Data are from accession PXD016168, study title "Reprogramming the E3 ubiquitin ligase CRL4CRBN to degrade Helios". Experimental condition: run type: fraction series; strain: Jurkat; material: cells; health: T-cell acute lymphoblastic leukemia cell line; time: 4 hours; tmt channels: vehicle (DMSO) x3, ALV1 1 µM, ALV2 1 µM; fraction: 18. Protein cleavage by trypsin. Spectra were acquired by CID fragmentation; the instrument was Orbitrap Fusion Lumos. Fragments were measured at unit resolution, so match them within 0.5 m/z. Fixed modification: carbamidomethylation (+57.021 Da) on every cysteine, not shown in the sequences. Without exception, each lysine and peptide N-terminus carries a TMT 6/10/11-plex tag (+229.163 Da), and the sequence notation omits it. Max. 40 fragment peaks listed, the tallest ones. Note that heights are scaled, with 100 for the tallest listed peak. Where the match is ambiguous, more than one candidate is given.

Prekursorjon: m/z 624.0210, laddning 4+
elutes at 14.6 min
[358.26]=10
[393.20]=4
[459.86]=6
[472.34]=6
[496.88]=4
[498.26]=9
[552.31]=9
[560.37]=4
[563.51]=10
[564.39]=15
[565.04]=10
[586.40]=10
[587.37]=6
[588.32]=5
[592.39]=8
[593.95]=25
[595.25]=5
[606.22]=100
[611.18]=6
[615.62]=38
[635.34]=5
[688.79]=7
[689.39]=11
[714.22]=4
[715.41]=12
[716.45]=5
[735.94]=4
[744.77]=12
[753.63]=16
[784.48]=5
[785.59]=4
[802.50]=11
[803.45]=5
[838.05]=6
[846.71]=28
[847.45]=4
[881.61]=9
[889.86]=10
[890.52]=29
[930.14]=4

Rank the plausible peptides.
  QNNESWENHTTCQHCYR (99%)

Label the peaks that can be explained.
498.26: y3 +CYR; 635.34: y4 +H; 563.51: y8(2+); 688.79: y10(2+) +NH; 753.63: y11(2+) +E; 846.71: y12(2+) +W; 889.86: y13(2+) +S; 593.95: y13(3+); 358.26: b1 +Q; 472.34: b2 +N; 586.40: b3 +N; 715.41: b4 +E; 802.50: b5 +S; 930.14: b13(2+); 784.48: b5-H2O; 716.45: b4+i; 803.45: b5+i

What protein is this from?
Zinc finger protein 280C (ZNF280C, Q8ND82), residues 344 to 360.

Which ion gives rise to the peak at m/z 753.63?
Assignment for m/z 753.63: y11(2+), i.e. the last 11 residues (ENHTTCQHCYR), charge 2+.

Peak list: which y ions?
y3, y4, y8, y10, y11, y12 and y13.

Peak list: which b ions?
b1, b2, b3, b4, b5 and b13.